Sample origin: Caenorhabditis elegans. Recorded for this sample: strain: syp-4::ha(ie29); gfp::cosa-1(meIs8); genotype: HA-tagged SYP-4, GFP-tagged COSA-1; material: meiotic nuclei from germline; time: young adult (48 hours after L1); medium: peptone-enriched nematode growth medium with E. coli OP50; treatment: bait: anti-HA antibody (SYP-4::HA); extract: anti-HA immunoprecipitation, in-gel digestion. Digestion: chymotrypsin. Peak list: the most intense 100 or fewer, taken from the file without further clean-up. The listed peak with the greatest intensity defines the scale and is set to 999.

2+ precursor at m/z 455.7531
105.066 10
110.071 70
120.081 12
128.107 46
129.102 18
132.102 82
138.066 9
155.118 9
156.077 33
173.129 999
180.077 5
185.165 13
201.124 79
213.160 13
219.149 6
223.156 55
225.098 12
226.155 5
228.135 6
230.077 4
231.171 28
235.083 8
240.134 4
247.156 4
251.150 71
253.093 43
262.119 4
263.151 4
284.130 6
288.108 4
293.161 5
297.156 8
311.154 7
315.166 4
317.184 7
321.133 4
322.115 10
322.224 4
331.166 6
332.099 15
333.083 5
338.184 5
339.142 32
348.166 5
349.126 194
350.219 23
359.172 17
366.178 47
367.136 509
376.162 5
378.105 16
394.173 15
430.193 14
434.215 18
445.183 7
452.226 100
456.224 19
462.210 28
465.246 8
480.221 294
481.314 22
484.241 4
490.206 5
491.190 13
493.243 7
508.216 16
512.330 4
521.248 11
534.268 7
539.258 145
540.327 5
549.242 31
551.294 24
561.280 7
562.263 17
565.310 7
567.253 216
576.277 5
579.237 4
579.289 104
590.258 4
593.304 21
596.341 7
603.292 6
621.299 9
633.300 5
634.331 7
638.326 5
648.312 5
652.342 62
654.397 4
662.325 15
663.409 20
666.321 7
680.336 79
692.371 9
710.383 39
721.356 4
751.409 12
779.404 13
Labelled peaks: immonium H at 110.071; y1 at 132.102; a2 at 173.129; b2 at 201.124; y2-H2O at 213.160; internal HI-CO at 223.156; internal DH-CO at 225.098; internal IN at 228.135; internal ND at 230.077; y2 at 231.171; internal HI at 251.150; internal DH at 253.093; b5^2 at 284.130; b3-H2O at 297.156; b3 at 315.166; internal HIV at 350.219; internal DHI at 366.178; internal NDH at 367.136; b4 at 430.193; internal DHIV at 465.246; internal INDH at 480.221; y4 at 481.314; a5 at 539.258; b5-H2O at 549.242; b5 at 567.253; y5 at 596.341; a6 at 652.342; b6-H2O at 662.325; b6 at 680.336; y6-H2O at 692.371; y6 at 710.383; a7 at 751.409; b7 at 779.404
Candidate peptides:
1) SINDHIVL	99%
Modifications: none
Chemical formula: C40H67N11O13
Calculated monoisotopic mass: 909.4920 Da
Error: -0.4 ppm
Bond coverage: 6 of 7
Precursor neutral mass: 909.492 Da
Order not shown by the fragments: S1-I2